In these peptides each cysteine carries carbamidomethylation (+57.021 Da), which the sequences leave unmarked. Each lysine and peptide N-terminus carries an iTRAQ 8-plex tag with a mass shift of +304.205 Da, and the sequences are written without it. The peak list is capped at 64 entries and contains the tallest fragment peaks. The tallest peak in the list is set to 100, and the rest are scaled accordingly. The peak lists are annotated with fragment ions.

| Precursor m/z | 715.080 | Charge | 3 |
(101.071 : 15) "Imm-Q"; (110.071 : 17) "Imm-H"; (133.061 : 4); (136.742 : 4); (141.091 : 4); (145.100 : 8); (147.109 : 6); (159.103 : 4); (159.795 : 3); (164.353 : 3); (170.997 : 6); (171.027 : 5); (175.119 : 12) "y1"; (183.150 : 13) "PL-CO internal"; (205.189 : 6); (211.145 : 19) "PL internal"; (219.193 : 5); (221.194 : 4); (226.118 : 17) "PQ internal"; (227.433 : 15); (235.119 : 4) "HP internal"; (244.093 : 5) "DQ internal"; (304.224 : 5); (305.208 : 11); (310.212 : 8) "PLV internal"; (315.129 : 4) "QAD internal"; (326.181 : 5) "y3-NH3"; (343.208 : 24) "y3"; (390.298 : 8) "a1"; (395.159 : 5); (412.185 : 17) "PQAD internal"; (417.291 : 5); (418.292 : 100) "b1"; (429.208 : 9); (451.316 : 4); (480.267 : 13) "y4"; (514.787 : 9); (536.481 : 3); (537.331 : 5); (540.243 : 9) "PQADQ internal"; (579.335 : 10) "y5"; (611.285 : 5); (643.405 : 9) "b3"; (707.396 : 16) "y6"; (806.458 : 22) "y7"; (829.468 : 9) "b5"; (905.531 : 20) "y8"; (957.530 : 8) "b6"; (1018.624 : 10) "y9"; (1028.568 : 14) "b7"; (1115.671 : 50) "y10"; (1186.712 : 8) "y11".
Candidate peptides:
* LPQADQAPLVVQVHPAR, high, 99%
Mods: only the fixed ones | Bonds covered: 13 of 16

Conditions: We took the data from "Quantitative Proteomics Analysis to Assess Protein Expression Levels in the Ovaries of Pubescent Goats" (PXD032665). Biological source: Capra hircus. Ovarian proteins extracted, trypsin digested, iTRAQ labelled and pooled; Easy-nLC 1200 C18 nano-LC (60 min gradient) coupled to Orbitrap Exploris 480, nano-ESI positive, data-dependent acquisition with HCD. The sample: strain: Anhui white goat; material: ovary; itraq mix: prepubertal and pubertal ovaries. The protease used was trypsin.